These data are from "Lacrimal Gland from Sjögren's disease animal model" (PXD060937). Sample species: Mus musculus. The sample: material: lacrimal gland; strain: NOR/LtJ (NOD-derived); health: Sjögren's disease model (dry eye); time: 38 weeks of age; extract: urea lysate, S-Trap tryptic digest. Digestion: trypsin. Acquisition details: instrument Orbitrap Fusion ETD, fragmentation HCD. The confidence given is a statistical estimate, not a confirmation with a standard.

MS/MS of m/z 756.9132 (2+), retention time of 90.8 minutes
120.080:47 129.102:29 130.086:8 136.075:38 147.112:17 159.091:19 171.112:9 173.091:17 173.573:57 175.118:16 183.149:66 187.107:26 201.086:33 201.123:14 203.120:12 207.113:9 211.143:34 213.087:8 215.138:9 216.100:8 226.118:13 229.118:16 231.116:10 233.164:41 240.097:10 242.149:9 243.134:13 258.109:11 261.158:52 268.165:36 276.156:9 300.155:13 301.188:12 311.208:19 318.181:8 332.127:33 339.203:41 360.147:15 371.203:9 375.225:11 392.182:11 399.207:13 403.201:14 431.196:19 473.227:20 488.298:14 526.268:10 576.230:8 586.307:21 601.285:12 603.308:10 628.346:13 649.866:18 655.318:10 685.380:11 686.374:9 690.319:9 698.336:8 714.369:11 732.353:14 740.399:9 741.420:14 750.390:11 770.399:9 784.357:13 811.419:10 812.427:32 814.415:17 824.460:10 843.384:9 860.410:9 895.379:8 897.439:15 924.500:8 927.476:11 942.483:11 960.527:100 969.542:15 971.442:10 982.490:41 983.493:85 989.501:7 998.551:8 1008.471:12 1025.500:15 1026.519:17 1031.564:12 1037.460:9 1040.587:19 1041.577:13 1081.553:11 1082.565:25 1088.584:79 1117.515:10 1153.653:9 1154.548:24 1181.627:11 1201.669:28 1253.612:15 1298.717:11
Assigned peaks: y1-H2O+ (129.102), y1-NH3+ (130.086), y1+ (147.112), a2+ (187.107), y2+ (276.156), y3+ (375.225), y12++ (649.866), y6+ (750.390), y8+ (960.527), y9+ (1031.564), y10+ (1088.584), y11+ (1201.669), y12+ (1298.717)
Putative IDs:
1) DVPLGAPLC(mmts)IIVEK (0.99)
Modified residues: methylthio (MMTS) blocking on C9
Calculated mass: 1511.8092 Da
Precursor mass error: +1.8 ppm
Share of listed intensity explained: 19%
Bond coverage: 9 of 13
Protein: Dihydrolipoyllysine-residue acetyltransferase component of pyruvate dehydrogenase complex, mitochondrial (Dlat, Q8BMF4)
Residues: 282-295
Organism: Mus musculus
Measured neutral mass: 1511.812 Da
Residues whose order the peaks leave open: D1-V2, P7-L8, C9-I11